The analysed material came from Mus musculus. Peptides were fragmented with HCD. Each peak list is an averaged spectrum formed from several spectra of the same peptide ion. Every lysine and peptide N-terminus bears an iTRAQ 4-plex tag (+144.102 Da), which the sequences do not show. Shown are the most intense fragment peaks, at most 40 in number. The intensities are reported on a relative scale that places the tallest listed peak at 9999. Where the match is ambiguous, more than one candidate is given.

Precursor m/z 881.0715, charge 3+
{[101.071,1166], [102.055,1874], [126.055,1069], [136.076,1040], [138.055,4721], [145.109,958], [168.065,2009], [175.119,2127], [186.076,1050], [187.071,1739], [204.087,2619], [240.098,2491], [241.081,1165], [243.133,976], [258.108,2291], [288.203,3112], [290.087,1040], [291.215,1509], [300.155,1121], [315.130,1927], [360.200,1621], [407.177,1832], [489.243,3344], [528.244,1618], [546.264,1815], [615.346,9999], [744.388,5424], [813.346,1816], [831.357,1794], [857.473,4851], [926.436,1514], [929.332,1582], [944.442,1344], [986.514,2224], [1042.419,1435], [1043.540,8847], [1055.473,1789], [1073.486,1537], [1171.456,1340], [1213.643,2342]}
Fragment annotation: 175.12 -> y1 +R, 288.20 -> y2 +I, 615.35 -> y5 +PTE, 744.39 -> y6 +E, 857.47 -> y7 +I, 986.51 -> y8 +E, 1043.54 -> y9 +G, 1213.64 -> y11 +GL, 360.20 -> b3 +GSA, 489.24 -> b4 +E, 546.26 -> b5 +G, 929.33 -> b8 +T[Phospho]SD, 1042.42 -> b9 +L, 1171.46 -> b10 +E, 831.36 -> b8-H3PO4, 944.44 -> b9-H3PO4, 1073.49 -> b10-H3PO4, 187.07 -> internal EG, 240.10 -> internal EQ-H2O, 243.13 -> internal LE, 258.11 -> internal EQ, 300.16 -> internal EGL, 315.13 -> internal QEG, 101.07 -> immonium Q, 102.06 -> immonium E, 145.11 -> tag ion
Likeliest peptide: GSAEGT[Phospho]SDLEQEGLGEIEPTEIR
How sure: 55%
Runners-up: GSAEGTS[Phospho]DLEQEGLGEIEPTEIR [45%]
From protein: PHD and RING finger domain-containing protein 1 (Phrf1, A6H619) | Protein positions: 913-935 | Protein's organism: Mus musculus